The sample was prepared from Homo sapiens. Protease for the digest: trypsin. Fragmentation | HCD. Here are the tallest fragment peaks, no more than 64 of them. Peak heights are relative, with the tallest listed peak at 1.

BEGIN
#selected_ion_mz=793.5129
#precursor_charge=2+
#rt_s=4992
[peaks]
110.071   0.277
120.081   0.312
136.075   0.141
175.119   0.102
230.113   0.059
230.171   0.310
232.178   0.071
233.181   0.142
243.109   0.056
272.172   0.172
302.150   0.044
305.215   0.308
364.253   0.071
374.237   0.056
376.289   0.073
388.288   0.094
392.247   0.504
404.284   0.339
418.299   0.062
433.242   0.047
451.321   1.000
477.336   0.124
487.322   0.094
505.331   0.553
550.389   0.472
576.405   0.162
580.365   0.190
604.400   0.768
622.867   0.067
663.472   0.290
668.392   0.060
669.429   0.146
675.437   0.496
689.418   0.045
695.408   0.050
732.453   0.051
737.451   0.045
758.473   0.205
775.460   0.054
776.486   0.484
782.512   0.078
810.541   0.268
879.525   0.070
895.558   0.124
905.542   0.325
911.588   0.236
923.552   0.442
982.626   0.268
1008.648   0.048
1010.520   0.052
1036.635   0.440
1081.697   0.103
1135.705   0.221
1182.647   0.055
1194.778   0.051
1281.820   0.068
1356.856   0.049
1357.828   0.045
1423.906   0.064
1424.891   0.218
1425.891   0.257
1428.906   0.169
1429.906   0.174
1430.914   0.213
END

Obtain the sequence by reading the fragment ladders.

With a charge of 2+, the precursor at m/z 793.5129 amounts to 1585.011 Da as a neutral molecule.

y series (read from the C-terminus; start 19.018, water plus a proton):
y1 451.321: +432.303 = K(+304.21)
y2 550.389: +99.068 = V
y3 663.472: +113.083 = L/I
y4 810.541: +147.069 = F
y5 911.588: +101.047 = T
y6 982.626: +71.038 = A
y7 1081.697: +99.071 = V
y8 1194.778: +113.081 = L/I
Last y ion to whole peptide (MH+): 391.24 = S with the terminal +304.21

b ladder as read from the N-terminus, with a proton (1.007) as the base:
b1 392.247: +391.240 = S with the terminal +304.21
b2 505.331: +113.084 = L/I
b3 604.400: +99.069 = V
b4 675.437: +71.037 = A
b5 776.486: +101.049 = T
b6 923.552: +147.066 = F
b7 1036.635: +113.083 = L/I
b8 1135.705: +99.070 = V
Subtracting water and the last b ion from MH+: 432.30 = K(+304.21)

Matched to (tmtpro)-SLVATFIVK(tmtpro), 1585.010 Da calc. The mass differences alone cannot distinguish L from I.

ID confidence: confident
Fragment matches:
451.321,y1
550.389,y2
663.472,y3
810.541,y4
911.588,y5
982.626,y6
1081.697,y7
1194.778,y8
392.247,b1
505.331,b2
604.400,b3
675.437,b4
776.486,b5
923.552,b6
1036.635,b7
1135.705,b8
487.322,b2-H2O
758.473,b5-H2O
905.542,b6-H2O
364.253,a1
477.336,a2
576.405,a3
895.558,a6
1008.648,a7
433.242,internal ATFI
120.081,immonium F
305.215,cleaved tag